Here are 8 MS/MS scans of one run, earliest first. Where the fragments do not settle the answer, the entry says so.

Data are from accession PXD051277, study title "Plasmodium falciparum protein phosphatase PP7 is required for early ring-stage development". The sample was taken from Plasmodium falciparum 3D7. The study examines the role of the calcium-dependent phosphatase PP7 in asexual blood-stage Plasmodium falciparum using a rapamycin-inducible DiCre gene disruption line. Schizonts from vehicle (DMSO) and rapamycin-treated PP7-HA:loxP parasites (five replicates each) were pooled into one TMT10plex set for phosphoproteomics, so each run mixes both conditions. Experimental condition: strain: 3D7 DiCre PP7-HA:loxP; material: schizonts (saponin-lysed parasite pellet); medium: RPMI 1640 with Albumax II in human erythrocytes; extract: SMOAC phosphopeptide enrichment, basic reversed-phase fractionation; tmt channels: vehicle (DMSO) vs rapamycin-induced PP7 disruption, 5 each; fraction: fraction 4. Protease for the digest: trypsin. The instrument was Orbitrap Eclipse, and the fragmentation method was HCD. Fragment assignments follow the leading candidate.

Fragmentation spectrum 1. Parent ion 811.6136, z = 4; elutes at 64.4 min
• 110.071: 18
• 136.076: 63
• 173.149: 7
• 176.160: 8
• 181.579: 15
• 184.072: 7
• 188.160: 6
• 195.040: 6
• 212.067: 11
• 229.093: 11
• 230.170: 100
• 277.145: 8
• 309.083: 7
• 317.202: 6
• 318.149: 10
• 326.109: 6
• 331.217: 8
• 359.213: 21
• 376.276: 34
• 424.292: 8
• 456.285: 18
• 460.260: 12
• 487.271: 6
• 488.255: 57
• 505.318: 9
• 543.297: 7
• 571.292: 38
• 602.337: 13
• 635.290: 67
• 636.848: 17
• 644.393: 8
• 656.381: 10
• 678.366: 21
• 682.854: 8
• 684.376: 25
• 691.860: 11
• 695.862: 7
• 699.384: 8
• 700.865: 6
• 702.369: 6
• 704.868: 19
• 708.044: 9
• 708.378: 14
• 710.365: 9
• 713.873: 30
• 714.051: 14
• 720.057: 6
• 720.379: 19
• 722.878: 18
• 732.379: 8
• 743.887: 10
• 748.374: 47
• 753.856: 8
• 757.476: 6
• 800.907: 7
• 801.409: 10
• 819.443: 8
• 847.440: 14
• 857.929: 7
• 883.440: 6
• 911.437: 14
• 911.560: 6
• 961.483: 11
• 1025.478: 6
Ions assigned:
y1: 376.276
y2: 505.318
y5: 911.560
y5²⁺: 456.285
y7²⁺: 602.337
b1: 359.213
b2: 488.255
b3: 635.290
b4: 748.374
y3-NH3: 644.393
y4-NH3: 757.476
y8-H2O²⁺: 636.848
y9-H2O²⁺: 702.369
b3-CH4SO: 571.292
b4-CH4SO: 684.376
a2: 460.260
a4: 720.379
internal NN: 229.093
imm H: 110.071
imm Y: 136.076
cleaved tag: 230.170
Call: (tmt)-EEM(ox)LY(ph)NNNNNNM(ox)MSYEHIREK(tmt) [0.40] / (tmt)-EEM(ox)LY(ph)NNNNNNMM(ox)SYEHIREK(tmt) [0.35] / (tmt)-EEMLYNNNNNNM(ox)M(ox)S(ph)YEHIREK(tmt) [0.15]
From protein: Uncharacterized protein (PF3D7_1419400, Q8ILQ6) | Location: 367-387 | Observed mass: 3242.425 Da

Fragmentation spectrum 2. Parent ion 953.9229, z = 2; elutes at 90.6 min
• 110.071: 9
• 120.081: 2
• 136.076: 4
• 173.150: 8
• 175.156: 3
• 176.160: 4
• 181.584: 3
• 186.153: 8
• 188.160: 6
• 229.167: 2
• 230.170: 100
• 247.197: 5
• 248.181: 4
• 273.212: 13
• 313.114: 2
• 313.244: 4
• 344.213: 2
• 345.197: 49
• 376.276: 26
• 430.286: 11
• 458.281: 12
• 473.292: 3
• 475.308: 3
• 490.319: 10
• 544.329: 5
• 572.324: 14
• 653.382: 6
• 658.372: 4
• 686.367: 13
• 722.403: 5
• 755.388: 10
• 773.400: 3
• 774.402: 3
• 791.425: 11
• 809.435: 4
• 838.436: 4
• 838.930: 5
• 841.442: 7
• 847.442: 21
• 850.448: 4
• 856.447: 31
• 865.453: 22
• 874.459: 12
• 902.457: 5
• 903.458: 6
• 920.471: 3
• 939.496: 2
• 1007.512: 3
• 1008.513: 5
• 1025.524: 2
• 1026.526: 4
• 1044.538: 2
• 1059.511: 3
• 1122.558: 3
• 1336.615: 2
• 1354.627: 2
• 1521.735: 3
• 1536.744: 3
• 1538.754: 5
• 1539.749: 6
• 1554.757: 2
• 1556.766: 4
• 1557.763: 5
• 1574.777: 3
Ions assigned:
y1: 376.276
y2: 490.319
y3: 653.382
b1: 345.197
b2: 458.281
b3: 572.324
b4: 686.367
b5: 773.400
b6: 920.471
y2-NH3: 473.292
y4-H3PO4: 722.403
b5-H2O: 755.388
b6-H2O: 902.457
a2: 430.286
a3: 544.329
a4: 658.372
imm F: 120.081
imm Y: 136.076
cleaved tag: 230.170
b5 M+1: 774.402
Call: (tmt)-DLNNSFS(ph)S(ph)YNK(tmt) [0.55] / (tmt)-DLNNS(ph)FSS(ph)YNK(tmt) [0.40]
From protein: Uncharacterized protein (PF3D7_1239800, Q8I525) | Location: 3749-3759 | Observed mass: 1905.831 Da

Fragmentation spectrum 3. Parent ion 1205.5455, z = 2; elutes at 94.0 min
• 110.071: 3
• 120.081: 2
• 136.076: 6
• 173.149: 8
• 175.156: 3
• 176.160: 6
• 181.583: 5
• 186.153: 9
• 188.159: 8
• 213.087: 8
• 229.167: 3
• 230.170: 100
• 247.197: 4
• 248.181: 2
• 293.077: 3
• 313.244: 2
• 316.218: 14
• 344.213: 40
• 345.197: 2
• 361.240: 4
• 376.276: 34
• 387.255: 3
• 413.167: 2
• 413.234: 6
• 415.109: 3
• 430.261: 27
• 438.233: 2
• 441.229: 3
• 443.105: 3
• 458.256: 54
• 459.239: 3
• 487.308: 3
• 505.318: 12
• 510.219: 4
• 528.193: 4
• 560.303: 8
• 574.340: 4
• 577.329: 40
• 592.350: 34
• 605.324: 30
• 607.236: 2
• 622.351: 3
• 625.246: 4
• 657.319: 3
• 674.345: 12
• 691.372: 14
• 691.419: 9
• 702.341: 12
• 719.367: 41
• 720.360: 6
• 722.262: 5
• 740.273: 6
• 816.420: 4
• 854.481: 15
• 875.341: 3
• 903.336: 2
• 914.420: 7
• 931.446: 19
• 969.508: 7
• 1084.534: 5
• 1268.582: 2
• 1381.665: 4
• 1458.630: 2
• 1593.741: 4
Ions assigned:
y1: 376.276
y2: 505.318
y3: 592.350
y4: 691.419
y5: 854.481
y6: 969.508
y7: 1084.534
b1: 344.213
b2: 458.256
b3: 605.324
b4: 719.367
b5: 816.420
b6: 931.446
y2-H2O: 487.308
y3-H2O: 574.340
y9-H3PO4: 1268.582
y10-H3PO4: 1381.665
y12-H3PO4: 1593.741
b2-NH3: 441.229
b4-NH3: 702.341
b6-NH3: 914.420
b11-H3PO4: 1458.630
a1: 316.218
a2: 430.261
a3: 577.329
a4: 691.372
internal PD: 213.087
imm F: 120.081
imm Y: 136.076
cleaved tag: 230.170
Call: (tmt)-NNFNPDIS(ph)DDDYVSEK(tmt) [0.99]
Matched intensity: 79% | Cleavages seen: 13 of 15 | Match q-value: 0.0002 | From protein: DUF726-domain-containing protein (PF3D7_1205900, Q8I5Y6) | Location: 4-19 | Observed mass: 2409.076 Da

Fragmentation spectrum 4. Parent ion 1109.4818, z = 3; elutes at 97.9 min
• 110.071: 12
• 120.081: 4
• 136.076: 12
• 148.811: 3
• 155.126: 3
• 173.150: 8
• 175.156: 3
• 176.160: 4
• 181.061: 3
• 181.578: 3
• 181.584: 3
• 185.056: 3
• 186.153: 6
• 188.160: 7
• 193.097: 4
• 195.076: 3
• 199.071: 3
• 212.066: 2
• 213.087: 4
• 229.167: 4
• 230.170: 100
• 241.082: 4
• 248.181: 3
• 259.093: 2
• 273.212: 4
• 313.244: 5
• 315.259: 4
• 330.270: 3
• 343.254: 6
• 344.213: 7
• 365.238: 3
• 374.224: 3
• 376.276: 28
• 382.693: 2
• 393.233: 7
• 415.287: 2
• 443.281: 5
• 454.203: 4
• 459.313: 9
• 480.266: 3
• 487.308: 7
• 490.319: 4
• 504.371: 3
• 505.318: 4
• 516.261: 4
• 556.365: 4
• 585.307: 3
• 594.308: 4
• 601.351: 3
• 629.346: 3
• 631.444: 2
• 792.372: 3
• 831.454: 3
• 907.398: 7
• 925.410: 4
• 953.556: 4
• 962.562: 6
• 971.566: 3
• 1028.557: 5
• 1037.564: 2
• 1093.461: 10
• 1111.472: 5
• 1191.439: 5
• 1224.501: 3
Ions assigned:
y1: 376.276
y2: 505.318
b1: 393.233
b2: 480.266
b3: 594.308
b8: 1191.439
y2-H2O: 487.308
y3-H2O: 601.351
b5-H3PO4: 792.372
b6-H3PO4: 907.398
b8-H3PO4: 1093.461
a1: 365.238
imm F: 120.081
imm Y: 136.076
cleaved tag: 230.170
Call: (tmt)-YSNS(ph)EDADM(ox)VGYESANIEFEMNEK(tmt) [0.55] / (tmt)-YSNSEDADM(ox)VGYES(ph)ANIEFEMNEK(tmt) [0.15] / (tmt)-YSNSEDADMVGY(ph)ESANIEFEM(ox)NEK(tmt) [0.10] / (tmt)-YSNSEDADM(ox)VGY(ph)ESANIEFEMNEK(tmt) [0.10]
From protein: AP2 domain transcription factor, putative (PF3D7_1107800, Q8IIS4) | Location: 189-212 | Observed mass: 3325.424 Da

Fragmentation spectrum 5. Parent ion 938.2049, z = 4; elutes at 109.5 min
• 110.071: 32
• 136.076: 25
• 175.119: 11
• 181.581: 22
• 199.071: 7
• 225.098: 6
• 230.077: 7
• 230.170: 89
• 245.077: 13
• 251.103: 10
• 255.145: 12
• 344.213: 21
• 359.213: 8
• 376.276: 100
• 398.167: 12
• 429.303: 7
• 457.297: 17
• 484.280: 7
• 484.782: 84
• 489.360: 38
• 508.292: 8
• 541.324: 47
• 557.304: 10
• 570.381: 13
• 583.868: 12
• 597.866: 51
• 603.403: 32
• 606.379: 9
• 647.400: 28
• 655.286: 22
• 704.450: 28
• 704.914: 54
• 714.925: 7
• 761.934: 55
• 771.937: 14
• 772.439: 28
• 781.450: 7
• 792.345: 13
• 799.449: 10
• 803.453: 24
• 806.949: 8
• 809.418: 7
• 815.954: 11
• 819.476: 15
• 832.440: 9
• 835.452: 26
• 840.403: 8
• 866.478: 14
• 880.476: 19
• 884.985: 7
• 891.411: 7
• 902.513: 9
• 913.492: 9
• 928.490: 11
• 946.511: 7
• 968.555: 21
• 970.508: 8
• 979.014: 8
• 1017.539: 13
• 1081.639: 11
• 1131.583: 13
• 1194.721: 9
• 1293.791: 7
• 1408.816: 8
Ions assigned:
y1: 376.276
y2: 489.360
y3: 603.403
y4: 704.450
y5: 819.476
b1: 359.213
b4: 968.555
b4²⁺: 484.782
b5: 1081.639
b5²⁺: 541.324
b6: 1194.721
b6²⁺: 597.866
b7: 1293.791
b7²⁺: 647.400
b8: 1408.816
b8²⁺: 704.914
b9²⁺: 761.934
b9³⁺: 508.292
b10²⁺: 835.452
b10³⁺: 557.304
b11²⁺: 884.985
y4-NH3²⁺: 344.213
y6-CH4SO: 902.513
y7-CH4SO: 1017.539
y8-CH4SO: 1131.583
internal DN: 230.077
imm H: 110.071
imm Y: 136.076
cleaved tag: 230.170
Call: (tmt)-EK(tmt)HDIIVDNM(ox)VNS(ph)VDYQNDM(ox)DTNIK(tmt) [0.55] / (tmt)-EK(tmt)HDIIVDNM(ox)VNSVDY(ph)QNDM(ox)DTNIK(tmt) [0.45]
From protein: Uncharacterized protein (PF3D7_0308300, O77324) | Location: 261-285 | Observed mass: 3748.790 Da

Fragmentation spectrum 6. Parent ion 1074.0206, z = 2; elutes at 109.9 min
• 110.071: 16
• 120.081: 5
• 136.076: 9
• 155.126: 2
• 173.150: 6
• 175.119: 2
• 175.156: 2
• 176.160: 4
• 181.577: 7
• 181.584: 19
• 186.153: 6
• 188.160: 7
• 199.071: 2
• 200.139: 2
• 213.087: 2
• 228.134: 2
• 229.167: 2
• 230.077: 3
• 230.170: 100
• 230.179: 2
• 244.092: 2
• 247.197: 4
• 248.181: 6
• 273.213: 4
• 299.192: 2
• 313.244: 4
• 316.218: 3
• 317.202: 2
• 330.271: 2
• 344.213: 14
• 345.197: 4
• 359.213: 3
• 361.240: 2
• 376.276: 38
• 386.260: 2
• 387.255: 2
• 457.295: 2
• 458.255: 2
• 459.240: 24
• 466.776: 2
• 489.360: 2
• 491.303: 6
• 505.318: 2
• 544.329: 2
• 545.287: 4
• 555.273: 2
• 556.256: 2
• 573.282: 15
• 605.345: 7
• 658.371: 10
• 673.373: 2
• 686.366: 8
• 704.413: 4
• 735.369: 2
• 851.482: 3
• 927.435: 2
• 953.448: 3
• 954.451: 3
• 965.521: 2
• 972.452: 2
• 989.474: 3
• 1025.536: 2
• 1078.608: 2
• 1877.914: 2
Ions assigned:
y1: 376.276
y2: 491.303
y3: 605.345
y4: 704.413
y5: 851.482
y6: 965.521
y7: 1078.608
b1: 344.213
b2: 459.240
b3: 573.282
b4: 686.366
b3-H2O: 555.273
b3-NH3: 556.256
a1: 316.218
a3: 545.287
a4: 658.371
imm F: 120.081
cleaved tag: 230.170
Call: (tmt)-NDNITS(ph)DINFVNDK(tmt) [0.65] / (tmt)-NDNIT(ph)SDINFVNDK(tmt) [0.35]
From protein: Rad21/Rec8-like protein N-terminal domain-containing protein (PF3D7_1440100, Q8IL69) | Location: 865-878 | Observed mass: 2146.027 Da

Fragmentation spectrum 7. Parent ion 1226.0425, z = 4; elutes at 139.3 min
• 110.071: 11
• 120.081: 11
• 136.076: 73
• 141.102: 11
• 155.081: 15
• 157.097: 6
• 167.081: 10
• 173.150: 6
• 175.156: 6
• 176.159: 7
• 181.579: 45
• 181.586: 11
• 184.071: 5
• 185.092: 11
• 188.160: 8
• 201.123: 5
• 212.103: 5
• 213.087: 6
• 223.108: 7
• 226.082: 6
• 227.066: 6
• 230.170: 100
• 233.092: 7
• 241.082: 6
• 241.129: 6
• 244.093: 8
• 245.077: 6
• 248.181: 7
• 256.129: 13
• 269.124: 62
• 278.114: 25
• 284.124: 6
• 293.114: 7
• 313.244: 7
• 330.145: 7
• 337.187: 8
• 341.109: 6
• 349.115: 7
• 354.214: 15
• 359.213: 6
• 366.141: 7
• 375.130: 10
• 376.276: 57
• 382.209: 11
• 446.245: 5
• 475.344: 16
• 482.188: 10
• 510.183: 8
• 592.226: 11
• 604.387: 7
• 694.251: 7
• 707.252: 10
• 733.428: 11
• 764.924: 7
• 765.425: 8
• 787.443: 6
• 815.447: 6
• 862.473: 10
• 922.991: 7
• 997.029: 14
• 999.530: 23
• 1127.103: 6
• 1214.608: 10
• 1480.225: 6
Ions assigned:
y1: 376.276
y2: 475.344
y3: 604.387
y4: 733.428
y5: 862.473
y6: 999.530
y9²⁺: 764.924
y10²⁺: 815.447
y12²⁺: 922.991
b5: 694.251
internal NPG: 269.124
internal PGNL: 382.209
internal PSYED: 592.226
internal PSYEDD: 707.252
imm H: 110.071
imm F: 120.081
imm Y: 136.076
cleaved tag: 230.170
y9²⁺ M+1: 765.425
Call: (ac)-MYNNEDDS(ph)VEENPGNLPSYEDDFLFNTTGK(tmt)DHEEEVK(tmt) [0.45] / (ac)-MYNNEDDSVEENPGNLPS(ph)YEDDFLFNTTGK(tmt)DHEEEVK(tmt) [0.20] / (ac)-MYNNEDDSVEENPGNLPSY(ph)EDDFLFNTTGK(tmt)DHEEEVK(tmt) [0.20]
From protein: Uncharacterized protein (PF3D7_1331200, A0A5K1K984) | Location: 1-37 | Observed mass: 4900.141 Da

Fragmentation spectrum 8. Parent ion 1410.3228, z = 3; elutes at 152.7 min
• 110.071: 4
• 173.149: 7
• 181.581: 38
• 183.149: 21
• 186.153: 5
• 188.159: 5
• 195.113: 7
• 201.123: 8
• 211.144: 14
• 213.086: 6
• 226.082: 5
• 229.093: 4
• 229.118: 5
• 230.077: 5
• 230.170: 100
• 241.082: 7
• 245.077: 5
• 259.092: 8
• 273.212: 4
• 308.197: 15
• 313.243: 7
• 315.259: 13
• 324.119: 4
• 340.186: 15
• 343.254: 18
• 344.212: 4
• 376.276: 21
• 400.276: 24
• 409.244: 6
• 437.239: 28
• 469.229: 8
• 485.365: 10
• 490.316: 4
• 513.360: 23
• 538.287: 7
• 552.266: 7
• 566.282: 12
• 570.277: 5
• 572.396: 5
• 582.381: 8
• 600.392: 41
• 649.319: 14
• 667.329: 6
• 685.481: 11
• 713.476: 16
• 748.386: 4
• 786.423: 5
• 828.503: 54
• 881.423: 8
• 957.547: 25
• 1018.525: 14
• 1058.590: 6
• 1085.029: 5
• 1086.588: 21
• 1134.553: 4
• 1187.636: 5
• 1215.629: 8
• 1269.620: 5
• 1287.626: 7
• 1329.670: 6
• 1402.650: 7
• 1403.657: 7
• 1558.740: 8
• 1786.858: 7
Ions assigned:
b1: 343.254
b2: 400.276
b3: 513.360
b4: 600.392
b5: 713.476
b6: 828.503
b7: 957.547
b8: 1086.588
b9: 1215.629
b10: 1329.670
b12: 1558.740
b14: 1786.858
b4-H2O: 582.381
a1: 315.259
a3: 485.365
a4: 572.396
a5: 685.481
a8: 1058.590
a9: 1187.636
internal LPP: 308.197
internal PLE: 340.186
internal PPLE: 437.239
internal PLEE: 469.229
internal PPLEE: 566.282
internal PLEET: 570.277
internal PPLEET: 667.329
cleaved tag: 230.170
Call: (tmt)-LGLSIDEEENNDIDLPPLEETVDATDS(ph)K(tmt)M(ox)EEVD [0.45] / (tmt)-LGLSIDEEENNDIDLPPLEETVDAT(ph)DSK(tmt)M(ox)EEVD [0.30] / (tmt)-LGLSIDEEENNDIDLPPLEET(ph)VDATDSK(tmt)M(ox)EEVD [0.15]
From protein: Heat shock protein 90 (PF3D7_0708400, Q8IC05) | Location: 713-745 | Observed mass: 4227.947 Da